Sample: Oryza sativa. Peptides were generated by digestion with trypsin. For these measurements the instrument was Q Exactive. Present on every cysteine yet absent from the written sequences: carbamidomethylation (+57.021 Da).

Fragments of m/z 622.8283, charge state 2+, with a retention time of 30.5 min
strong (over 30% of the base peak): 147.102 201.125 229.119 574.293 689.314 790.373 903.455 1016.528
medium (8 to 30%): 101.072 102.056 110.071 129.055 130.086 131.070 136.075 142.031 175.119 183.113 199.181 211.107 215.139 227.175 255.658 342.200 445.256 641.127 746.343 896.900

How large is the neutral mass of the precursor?
Subtract 1.00728 from the m/z and multiply the result by 2: 1243.642 Da.

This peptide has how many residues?
It contains 12 residues.

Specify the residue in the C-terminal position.
Arginine, R.

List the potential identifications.
* EVLLTDEAAGAR, 0.99

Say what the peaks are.
102.056: a1
175.119: y1
199.181: int LL-CO
201.125: a2
211.107: b2-H2O
215.139: int LT
227.175: int LL
229.119: b2
342.200: b3
445.256: y5
574.293: y6
689.314: y7
790.373: y8
903.455: y9
1016.528: y10